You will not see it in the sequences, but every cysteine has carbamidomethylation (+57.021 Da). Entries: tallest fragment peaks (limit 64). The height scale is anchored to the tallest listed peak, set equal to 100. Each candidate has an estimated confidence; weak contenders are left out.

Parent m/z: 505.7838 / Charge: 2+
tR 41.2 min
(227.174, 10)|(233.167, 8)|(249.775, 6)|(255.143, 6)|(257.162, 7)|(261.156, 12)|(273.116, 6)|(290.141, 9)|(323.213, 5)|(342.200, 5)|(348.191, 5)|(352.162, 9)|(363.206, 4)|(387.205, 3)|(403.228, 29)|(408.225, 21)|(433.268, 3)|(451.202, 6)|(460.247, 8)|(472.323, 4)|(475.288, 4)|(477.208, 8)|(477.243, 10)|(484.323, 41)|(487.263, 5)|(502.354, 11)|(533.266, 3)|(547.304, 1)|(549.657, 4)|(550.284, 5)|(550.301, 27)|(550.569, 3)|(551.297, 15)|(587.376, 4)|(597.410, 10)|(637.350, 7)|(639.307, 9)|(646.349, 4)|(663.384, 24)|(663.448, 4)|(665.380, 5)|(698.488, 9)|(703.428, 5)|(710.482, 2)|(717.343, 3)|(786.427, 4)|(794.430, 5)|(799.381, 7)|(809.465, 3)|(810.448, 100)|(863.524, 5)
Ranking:
1) SIFLFLDR 99%
PTMs: none | Elemental formula: C49H75N11O12 | Calculated monoisotopic mass: 1009.5597 Da | Error: -6.5 ppm | Intensity explained: 46% | Bonds covered: 5 of 7 | Observed mass: 1009.553 Da | Residues the ladder does not order: S1-I2, D7-R8
Identified fragments:
  290.14 y_2
  403.23 y_3
  550.30 y_4
  663.38 y_5
  810.45 y_6
  348.19 b_3
  273.12 y_2-NH3
  533.27 y_4-NH3
  646.35 y_5-NH3
  703.43 b_6-H2O
  408.23 int FLF

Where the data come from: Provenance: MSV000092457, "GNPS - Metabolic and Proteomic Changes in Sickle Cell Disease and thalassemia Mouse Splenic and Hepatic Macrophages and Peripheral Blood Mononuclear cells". The sample was prepared from Mus musculus. The digestion used trypsin. Spectra were acquired on timsTOF Pro 2.